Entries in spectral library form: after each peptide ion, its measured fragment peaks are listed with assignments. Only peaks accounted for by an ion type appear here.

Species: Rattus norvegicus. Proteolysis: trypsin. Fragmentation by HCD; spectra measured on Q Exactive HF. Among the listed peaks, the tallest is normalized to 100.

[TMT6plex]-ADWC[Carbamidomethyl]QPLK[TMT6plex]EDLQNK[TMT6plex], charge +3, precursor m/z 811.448
101.071;11 [imm Q],
102.056;12 [imm E],
230.170;95 [tag ion],
273.213;9 [a1],
301.207;25 [b1],
376.276;31 [y1],
416.235;99 [b2],
490.319;25 [y2],
602.310;17 [b3],
618.381;18 [y3],
666.899;14 [y7^2],
729.409;27 [b8^2],
731.462;82 [y4],
762.344;20 [b4],
771.967;43 [y9^2],
793.928;21 [b9^2],
805.441;26 [precursor-18^3],
805.776;61 [precursor-17^3],
835.998;9 [y10^2],
846.490;22 [y5],
851.439;100 [b10^2],
890.405;33 [b5],
907.978;10 [b11^2],
916.020;16 [y11^2],
972.010;12 [b12^2],
975.529;26 [y6],
1009.050;44 [y12^2],
1029.031;12 [b13^2],
1066.566;14 [y13^2]
Match confidence: 0.99

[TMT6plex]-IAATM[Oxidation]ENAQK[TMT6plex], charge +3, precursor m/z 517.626
101.071;6 [imm Q],
102.055;14 [imm E],
230.171;43 [tag ion],
244.157;5 [y2-17^2],
343.254;9 [b1],
376.276;100 [y1],
414.292;14 [b2],
485.326;38 [b3],
487.310;17 [y2-17],
504.335;40 [y2],
568.366;33 [b4-18],
575.372;30 [y3],
586.377;36 [b4],
669.414;6 [b5-64],
689.417;10 [y4],
733.412;14 [b5],
801.432;7 [y5-17],
818.460;4 [y5],
862.455;7 [b6]
Match confidence: 0.99

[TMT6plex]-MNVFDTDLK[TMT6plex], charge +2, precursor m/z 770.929
120.081;29 [imm F],
230.170;100 [tag ion],
333.216;12 [a1],
361.210;23 [b1],
376.276;63 [y1],
475.255;24 [b2],
489.360;78 [y2],
546.327;12 [a3],
604.386;9 [y3],
705.437;33 [y4],
721.393;11 [b4],
761.928;15 [precursor-18^2],
762.417;19 [precursor-17^2],
820.462;14 [y5],
836.418;35 [b5],
967.536;22 [y6],
1052.492;34 [b7],
1180.648;12 [y8]
Match confidence: 0.99

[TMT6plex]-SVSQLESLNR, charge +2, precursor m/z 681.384
102.055;6 [imm E],
112.087;9 [imm R-17],
158.093;10 [y1-17],
175.119;42 [y1],
230.170;100 [tag ion],
272.135;14 [y2-17],
289.207;10 [a1],
317.202;37 [b1],
388.277;6 [a2],
416.271;16 [b2],
472.251;6 [y4-17],
489.279;42 [y4],
503.303;15 [b3],
631.364;22 [b4],
672.386;33 [precursor-18^2],
672.878;31 [precursor-17^2],
744.444;18 [b5],
873.491;26 [b6],
932.520;7 [a7],
942.515;6 [b7-18],
943.500;7 [b7-17],
946.495;19 [y8],
960.515;9 [b7],
1045.564;14 [y9],
1187.632;16 [b9]
Match confidence: 0.99

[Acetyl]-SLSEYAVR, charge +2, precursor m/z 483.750
102.056;17 [a1],
136.076;28 [imm Y],
158.093;6 [y1-17],
175.119;41 [y1],
225.124;34 [b2-18],
243.134;13 [b2],
257.162;8 [y2-17],
274.186;10 [y2],
312.156;21 [b3-18],
345.227;17 [y3],
508.288;66 [y4],
637.332;38 [y5],
706.352;7 [y6-18],
724.364;100 [y6]
Match confidence: 0.99

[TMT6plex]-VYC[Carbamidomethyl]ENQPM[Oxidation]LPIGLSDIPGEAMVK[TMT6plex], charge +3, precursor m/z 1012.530
155.082;3 [int. PG],
183.149;10 [int. LP-28],
211.144;6 [int. LP],
230.170;5 [tag ion],
245.096;25 [int. PM[Oxidation]],
268.166;10 [int. PIG],
284.124;4 [int. PGE],
355.162;7 [int. PGEA],
358.180;13 [int. PM[Oxidation]L],
373.169;3 [int. GLSD],
376.276;21 [y1],
381.250;6 [int. LPIG],
468.280;3 [int. PIGLS],
475.345;15 [y2],
480.775;15 [y7^2],
492.303;3 [b2],
537.310;3 [y8^2],
568.315;3 [int. PM[Oxidation]LPI],
583.309;17 [int. PIGLSD],
585.271;3 [int. PGEAMV],
606.387;10 [y3],
652.332;4 [b3],
677.423;13 [y4],
781.374;5 [b4],
863.486;8 [y6],
895.423;11 [b5],
960.540;100 [y7],
995.484;9 [a6],
1023.478;64 [b6],
1073.622;8 [y8],
1188.655;6 [y9],
1203.563;2 [b8-64],
1267.568;11 [b8],
1275.683;10 [y10],
1316.652;6 [b9-64],
1352.654;4 [a9],
1380.650;28 [b9],
1445.790;7 [y12],
1655.934;8 [y14]
Match confidence: 0.99